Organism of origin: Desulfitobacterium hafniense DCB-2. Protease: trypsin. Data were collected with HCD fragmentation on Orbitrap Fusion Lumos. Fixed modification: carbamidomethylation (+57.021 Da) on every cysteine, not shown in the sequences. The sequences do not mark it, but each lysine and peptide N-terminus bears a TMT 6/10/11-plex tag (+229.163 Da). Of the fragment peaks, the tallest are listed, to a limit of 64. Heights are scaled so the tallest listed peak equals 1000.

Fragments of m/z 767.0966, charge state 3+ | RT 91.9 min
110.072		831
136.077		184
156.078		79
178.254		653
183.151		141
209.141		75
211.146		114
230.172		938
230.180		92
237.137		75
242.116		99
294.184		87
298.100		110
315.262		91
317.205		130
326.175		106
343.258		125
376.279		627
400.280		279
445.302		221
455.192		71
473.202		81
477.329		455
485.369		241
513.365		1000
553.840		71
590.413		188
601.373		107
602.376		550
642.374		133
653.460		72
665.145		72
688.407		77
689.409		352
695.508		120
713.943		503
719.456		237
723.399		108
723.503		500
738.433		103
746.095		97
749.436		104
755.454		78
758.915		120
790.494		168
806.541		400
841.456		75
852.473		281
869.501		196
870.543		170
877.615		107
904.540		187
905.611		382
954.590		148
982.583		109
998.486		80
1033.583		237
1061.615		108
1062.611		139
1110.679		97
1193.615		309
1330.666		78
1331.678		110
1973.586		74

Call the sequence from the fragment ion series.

The uncharged mass of the precursor at m/z 767.0966 (3+) is 2298.268 Da.

y ladder, starting at 19.018 for water plus a proton, read from the C-terminus:
y1 376.279: +357.261 = K(+229.16)
y2 477.329: +101.050 = T
y3 590.413: +113.084 = L/I
y4 719.456: +129.043 = E
y5 790.494: +71.038 = A
y6 904.540: +114.046 = N
y7 1033.583: +129.043 = E
y8 1193.615: +160.032 = C(+57.02)
y9 1330.666: +137.051 = H
End of the y ladder to MH+: 968.61 = an unresolved gap

From the N-terminus, the b series, with one proton (1.007) as its origin:
b1 343.258: +342.251 = L/I with the terminal +229.16
b2 400.280: +57.022 = G
b3 513.365: +113.085 = L/I
b5 723.503: +210.138 = a gap that may be L/I + P (this step gives no order)
b6 870.543: +147.040 = M(+15.99)

From b 870.543, y 1330.666 and the neutral mass: 99.07 = V

These singly charged ions give only part of the sequence: LGL{210.138}M(ox)VHCENAELTK. Mass does not tell L from I, so L stands for either.

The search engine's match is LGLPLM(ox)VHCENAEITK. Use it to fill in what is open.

The gap of 210.138 is PL, calculated 210.137.
Its calculated mass is 2298.248 Da, and the precursor gives 2298.268.

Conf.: 99%
Annotated peaks: y1+ = 376.279; y2+ = 477.329; y3+ = 590.413; y4+ = 719.456; y5+ = 790.494; y6+ = 904.540; y7+ = 1033.583; y8+ = 1193.615; y9+ = 1330.666; b1+ = 343.258; b2+ = 400.280; b3+ = 513.365; b5+ = 723.503; b6+ = 870.543; b8++ = 553.840; b6-CH4SO+ = 806.541; b7-CH4SO+ = 905.611; a1+ = 315.262; a3+ = 485.369; a5+ = 695.508; int. LP-CO = 183.151; int. VH-CO = 209.141; int. LP = 211.146; int. VH = 237.137; int. HC = 298.100; immonium H = 110.072; cleaved tag = 230.172; y9+ isotope = 1331.678